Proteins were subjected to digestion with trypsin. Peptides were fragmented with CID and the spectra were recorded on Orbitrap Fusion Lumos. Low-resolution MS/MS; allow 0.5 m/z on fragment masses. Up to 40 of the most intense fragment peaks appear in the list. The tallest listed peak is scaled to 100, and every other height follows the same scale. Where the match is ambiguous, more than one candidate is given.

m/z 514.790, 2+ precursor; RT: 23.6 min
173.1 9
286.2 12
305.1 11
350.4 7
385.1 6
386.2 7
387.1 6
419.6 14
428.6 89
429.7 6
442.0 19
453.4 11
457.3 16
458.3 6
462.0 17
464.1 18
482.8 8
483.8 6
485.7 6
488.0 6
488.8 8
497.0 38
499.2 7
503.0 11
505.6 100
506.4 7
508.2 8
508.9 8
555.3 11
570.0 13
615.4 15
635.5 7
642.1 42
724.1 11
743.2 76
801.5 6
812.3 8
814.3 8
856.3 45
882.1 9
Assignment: TALTSLHGTK
Match confidence: almost certain
Calculated mass: 1027.5662 Da
Cleavages seen: 8 of 9
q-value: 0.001
Protein: Carboxypeptidase A1 (Cpa1, Q7TPZ8)
Location: 338-347
Observed mass: 1027.565 Da
Specificity: one end was not made by the enzyme
Order not fixed by the main ion series: G8-T9
Interpreted peaks:
173.1,b2
286.2,b3
305.1,y3
419.6,y8-H2O^2+
428.6,y8^2+
442.0,y4
464.1,y9^2+
505.6,precursor-H2O^2+
555.3,y5
642.1,y6
724.1,b7
743.2,y7
856.3,y8
882.1,b9